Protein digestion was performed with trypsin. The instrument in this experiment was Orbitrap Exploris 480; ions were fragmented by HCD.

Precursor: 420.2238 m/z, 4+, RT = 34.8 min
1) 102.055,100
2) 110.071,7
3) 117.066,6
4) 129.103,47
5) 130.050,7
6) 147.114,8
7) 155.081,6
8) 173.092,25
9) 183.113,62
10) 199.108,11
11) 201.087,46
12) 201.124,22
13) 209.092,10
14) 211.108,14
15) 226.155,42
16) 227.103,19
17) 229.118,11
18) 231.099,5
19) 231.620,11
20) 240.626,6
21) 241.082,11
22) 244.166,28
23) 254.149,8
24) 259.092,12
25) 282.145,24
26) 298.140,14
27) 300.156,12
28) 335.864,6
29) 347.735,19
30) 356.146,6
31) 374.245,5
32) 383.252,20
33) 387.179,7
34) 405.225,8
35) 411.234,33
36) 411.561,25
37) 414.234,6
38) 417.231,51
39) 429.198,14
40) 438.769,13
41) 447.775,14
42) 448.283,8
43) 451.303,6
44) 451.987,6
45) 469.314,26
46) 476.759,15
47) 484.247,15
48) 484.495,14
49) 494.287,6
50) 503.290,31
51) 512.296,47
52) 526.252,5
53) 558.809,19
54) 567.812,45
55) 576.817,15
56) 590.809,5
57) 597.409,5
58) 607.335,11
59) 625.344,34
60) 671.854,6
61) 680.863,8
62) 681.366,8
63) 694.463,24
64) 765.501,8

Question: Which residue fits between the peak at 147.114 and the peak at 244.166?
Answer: Between the peaks lies a gap of 97.052, matching proline (P), for which the residue mass is 97.053.

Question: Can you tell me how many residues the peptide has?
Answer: It has 15 residues.

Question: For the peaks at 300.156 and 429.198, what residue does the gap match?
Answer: The gap is 129.042, which matches glutamate (E), residue mass 129.043.

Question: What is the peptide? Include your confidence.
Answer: EVAEPEEEAPKPKPK (99%)

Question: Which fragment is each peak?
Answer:
mz,ion
102.055,a1
129.103,y1-H2O
147.114,y1
173.092,int(AE-CO)
199.108,int(EP-CO)
201.087,int(AE)
201.124,a2
209.092,int(EP-H2O)
211.108,b2-H2O
226.155,y2-H2O
227.103,int(EP)
229.118,b2
231.099,int(EE-CO)
241.082,int(EE-H2O)
244.166,y2
259.092,int(EE)
282.145,b3-H2O
298.140,int(AEP)
300.156,b3
347.735,y6++
356.146,int(EPE)
383.252,y7++
417.231,y11+++
429.198,b4
438.769,y8-H2O++
447.775,y8++
451.303,y4-H2O
469.314,y4
503.290,y9-H2O++
512.296,y9++
526.252,b5
567.812,y10-H2O++
576.817,y10++
597.409,y5
625.344,y11++
680.863,y12-H2O++
681.366,y12-H2O++ 13C
694.463,y6
765.501,y7

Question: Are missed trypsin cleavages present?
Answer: No, none.